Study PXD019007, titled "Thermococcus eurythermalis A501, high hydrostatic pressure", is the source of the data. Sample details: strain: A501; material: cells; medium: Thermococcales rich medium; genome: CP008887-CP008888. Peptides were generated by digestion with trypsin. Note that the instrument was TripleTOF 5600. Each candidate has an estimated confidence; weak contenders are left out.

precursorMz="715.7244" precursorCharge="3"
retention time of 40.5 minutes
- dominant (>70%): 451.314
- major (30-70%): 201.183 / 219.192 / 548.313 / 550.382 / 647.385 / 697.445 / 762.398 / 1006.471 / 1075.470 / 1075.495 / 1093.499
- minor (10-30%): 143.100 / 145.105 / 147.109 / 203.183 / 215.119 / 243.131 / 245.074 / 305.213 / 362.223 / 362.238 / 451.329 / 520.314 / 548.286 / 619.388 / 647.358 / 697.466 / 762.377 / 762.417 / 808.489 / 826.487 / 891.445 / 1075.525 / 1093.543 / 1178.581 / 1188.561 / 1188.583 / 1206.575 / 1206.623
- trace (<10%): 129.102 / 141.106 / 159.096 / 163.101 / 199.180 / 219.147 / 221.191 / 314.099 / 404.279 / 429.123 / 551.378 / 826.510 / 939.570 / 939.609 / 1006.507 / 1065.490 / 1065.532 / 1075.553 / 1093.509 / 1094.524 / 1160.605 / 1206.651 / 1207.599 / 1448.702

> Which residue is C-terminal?
The residue is lysine (K).

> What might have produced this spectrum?
(itraq8)-GWVDEDSIIEFVK(itraq8)
Estimated confidence: very strong

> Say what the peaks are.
[(243.131, "internal IE"), (245.074, "internal DE"), (362.238, "b1"), (451.314, "y1"), (520.314, "a2"), (548.313, "b2"), (550.382, "y2"), (619.388, "a3"), (647.385, "b3"), (697.445, "y3"), (762.417, "b4"), (808.489, "y4-H2O"), (826.487, "y4"), (891.445, "b5"), (939.570, "y5"), (1006.471, "b6"), (1075.495, "b7-H2O"), (1093.509, "b7"), (1188.583, "b8-H2O"), (1206.575, "b8"), (1448.702, "b10")]

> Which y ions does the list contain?
y1, y2, y3, y4 and y5.

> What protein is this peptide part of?
Beta-galactosidase (TEU_03570, A0A097QSM4), residues 174 to 186.

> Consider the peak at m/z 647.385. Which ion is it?
The ion at m/z 647.385 is b3, corresponding to the first 3 residues (GWV), charge 1+.

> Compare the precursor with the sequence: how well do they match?
Error in ppm: -4.7 (calculated m/z 715.7278).